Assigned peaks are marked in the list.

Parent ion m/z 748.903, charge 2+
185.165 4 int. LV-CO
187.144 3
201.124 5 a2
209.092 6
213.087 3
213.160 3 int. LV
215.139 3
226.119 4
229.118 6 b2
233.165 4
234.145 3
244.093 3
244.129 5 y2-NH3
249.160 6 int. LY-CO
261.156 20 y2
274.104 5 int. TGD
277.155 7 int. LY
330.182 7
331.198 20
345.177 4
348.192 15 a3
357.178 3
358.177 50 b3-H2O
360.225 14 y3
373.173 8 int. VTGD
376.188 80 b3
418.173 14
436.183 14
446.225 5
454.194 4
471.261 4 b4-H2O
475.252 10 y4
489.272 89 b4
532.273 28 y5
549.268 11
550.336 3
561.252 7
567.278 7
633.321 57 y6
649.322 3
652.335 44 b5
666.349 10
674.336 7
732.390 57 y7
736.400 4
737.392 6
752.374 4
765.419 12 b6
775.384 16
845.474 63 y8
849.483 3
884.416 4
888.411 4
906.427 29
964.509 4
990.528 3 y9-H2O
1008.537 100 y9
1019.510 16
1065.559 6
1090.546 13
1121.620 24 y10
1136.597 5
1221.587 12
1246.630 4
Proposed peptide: [+27.9949]-LSFLYLVTGDVNK, 90%
Mods: formylation on the N-terminus | Chemical formula: C70H109N15O21 | Theoretical neutral mass: 1495.7922 Da | Matched intensity: 72% | Bond coverage: 10 of 12 | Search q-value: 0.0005 | Measured neutral mass: 1495.791 Da | Stretches of unproven order: L1-S2, N12-K13

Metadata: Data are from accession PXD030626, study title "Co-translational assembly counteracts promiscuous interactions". The sample was taken from Saccharomyces cerevisiae. The proteins underwent trypsin digestion. Source instrument: Orbitrap Fusion Lumos. These are deconvoluted peaks, so an ion of higher charge, the precursor included, can appear at its 1+ m/z.